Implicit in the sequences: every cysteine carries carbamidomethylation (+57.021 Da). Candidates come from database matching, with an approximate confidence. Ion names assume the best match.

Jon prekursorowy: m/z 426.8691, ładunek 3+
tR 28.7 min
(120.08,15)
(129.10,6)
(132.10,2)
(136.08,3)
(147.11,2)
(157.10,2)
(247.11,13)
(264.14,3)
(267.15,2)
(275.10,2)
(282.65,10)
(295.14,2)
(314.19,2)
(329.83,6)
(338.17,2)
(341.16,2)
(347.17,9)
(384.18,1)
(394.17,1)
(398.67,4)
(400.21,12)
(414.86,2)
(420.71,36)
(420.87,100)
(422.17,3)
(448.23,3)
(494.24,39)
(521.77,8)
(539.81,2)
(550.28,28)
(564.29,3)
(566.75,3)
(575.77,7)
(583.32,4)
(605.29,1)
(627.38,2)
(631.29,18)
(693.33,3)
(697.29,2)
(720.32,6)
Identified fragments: Imm-F at 120.08; y1-H2O at 129.10; Imm-Y at 136.08; y1 at 147.11; a2 at 264.14; FF-CO internal at 267.15; b2-NH3 at 275.10; y4++ at 282.65; FF internal at 295.14; y7+++ at 329.83; y5-H2O++ at 338.17; y5++ at 347.17; y8+++ at 384.18; y6++ at 420.71; precursor-H2O+++ at 420.87; b3-NH3 at 422.17; y7++ at 494.24; y4 at 564.29; b8++ at 566.75; y8++ at 575.77; y5 at 693.33; b5-H2O at 697.29
Plausible peptides:
1. QYFFETRCK: near certain, 99%
Modifications: only the fixed ones
Chemical formula: C58H83N15O16S
Mass error: -0.6 ppm
Bond coverage: 6 of 8
Order not shown by the fragments: T6-C8

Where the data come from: Conditions of this sample: run type: standard. How were the ions fragmented? By HCD. The peptides are synthetic standards.